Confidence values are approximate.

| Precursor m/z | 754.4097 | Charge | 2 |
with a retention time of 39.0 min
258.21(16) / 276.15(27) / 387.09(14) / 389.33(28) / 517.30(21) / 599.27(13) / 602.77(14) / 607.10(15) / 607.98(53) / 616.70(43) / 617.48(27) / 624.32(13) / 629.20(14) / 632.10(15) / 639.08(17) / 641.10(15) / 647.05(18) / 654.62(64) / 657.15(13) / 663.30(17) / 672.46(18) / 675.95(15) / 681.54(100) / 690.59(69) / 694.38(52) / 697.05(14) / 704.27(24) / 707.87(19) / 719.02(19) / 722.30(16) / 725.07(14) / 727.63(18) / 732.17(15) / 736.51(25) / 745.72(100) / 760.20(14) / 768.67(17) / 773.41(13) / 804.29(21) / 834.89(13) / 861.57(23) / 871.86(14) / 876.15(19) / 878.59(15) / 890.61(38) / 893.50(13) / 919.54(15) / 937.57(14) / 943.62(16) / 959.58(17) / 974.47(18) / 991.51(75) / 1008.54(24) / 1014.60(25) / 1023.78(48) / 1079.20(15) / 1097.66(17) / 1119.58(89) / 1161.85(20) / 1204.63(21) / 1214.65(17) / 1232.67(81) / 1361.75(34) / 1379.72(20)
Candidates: {"AEFAERSVTKLEK": "99%"}
Mods: none
Mass error: +0.4 ppm
Share of listed intensity explained: 44%
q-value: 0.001
Source protein: Tropomyosin alpha-1 chain isoform X1 (TPM1, A0A6J0SVJ1)
Organism: Pogona vitticeps
Measured neutral mass: 1506.805 Da
Ion assignments: 276.15 = y2, 389.33 = y3, 517.30 = y4, 654.62 = y11++, 681.54 = b12++, 704.27 = b6, 719.02 = y12++, 745.72 = precursor-H2O++, 773.41 = b7-H2O, 890.61 = b8, 974.47 = b9-NH3, 991.51 = b9, 1119.58 = b10, 1204.63 = a11, 1214.65 = b11-H2O, 1232.67 = b11, 1361.75 = b12

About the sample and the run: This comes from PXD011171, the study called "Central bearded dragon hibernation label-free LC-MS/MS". The biological material was derived from Pogona vitticeps. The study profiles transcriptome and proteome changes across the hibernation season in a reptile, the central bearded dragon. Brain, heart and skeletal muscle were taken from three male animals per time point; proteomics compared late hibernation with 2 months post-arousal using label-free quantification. The protein sample was treated with trypsin for digestion. Spectra from Orbitrap Fusion Lumos. Low-resolution MS/MS; allow 0.5 m/z on fragment masses.